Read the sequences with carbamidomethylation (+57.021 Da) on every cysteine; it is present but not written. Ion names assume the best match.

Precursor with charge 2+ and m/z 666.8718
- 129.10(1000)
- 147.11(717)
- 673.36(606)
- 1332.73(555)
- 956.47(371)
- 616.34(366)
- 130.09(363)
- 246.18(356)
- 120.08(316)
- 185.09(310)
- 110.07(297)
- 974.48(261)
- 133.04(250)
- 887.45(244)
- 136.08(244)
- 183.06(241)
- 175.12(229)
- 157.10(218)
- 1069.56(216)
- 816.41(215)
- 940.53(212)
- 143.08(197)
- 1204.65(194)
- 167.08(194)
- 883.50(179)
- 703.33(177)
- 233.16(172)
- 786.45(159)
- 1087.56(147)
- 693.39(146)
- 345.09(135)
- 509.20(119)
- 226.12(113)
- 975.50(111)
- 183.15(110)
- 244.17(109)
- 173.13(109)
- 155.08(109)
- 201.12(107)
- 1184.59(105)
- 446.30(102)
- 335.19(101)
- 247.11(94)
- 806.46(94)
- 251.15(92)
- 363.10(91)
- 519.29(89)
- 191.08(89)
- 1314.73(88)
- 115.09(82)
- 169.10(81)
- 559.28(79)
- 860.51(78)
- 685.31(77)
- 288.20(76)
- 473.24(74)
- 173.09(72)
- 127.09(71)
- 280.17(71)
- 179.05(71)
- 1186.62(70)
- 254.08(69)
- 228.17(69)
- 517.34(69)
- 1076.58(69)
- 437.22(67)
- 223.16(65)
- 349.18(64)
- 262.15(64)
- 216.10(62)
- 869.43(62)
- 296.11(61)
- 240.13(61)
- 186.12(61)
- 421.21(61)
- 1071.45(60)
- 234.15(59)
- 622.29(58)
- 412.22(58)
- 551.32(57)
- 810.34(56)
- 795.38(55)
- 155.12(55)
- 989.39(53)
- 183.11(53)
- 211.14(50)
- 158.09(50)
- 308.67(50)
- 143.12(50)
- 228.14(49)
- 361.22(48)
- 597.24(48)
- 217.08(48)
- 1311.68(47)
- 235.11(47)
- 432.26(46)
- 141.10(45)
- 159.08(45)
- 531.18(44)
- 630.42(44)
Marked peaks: y1 147.11 | y2 246.18 | y4 446.30 | y5 517.34 | y6 630.42 | y8 860.51 | y10 1076.58 | y12 1204.65 | b2 186.12 | b5 473.24 | b7 703.33 | b8 816.41 | b9 887.45 | b10 974.48 | b11 1087.56 | b12 1186.62 | y1-18 129.10 | y1-17 130.09 | y2-18 228.17 | b2-17 169.10 | b3-17 240.13 | b7-18 685.31 | b9-18 869.43 | b10-18 956.47 | b11-18 1069.56 | precursor 1332.73
Likeliest peptide: KGATDTELASIVK
Certainty: 0.99
Elemental formula: C57H101N15O21; Calculated mass: 1331.7296 Da; Error: -0.4 ppm; Backbone bonds with an ion: 10 of 12; Residues the ladder does not order: T4-D5, T6-E7

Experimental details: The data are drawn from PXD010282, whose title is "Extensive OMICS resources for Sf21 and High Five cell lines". Species listed for the study: Spodoptera frugiperda and Trichoplusia ni. Recorded for this sample: strain: Sf21; material: cells; extract: tryptic peptides, high pH reversed-phase prefractionated; method: MaxQuant Andromeda peak list, HCD FTMS. Enzyme used for proteolysis: trypsin. Processing: isotope clusters collapsed and converted to charge 1; other peaks left as measured.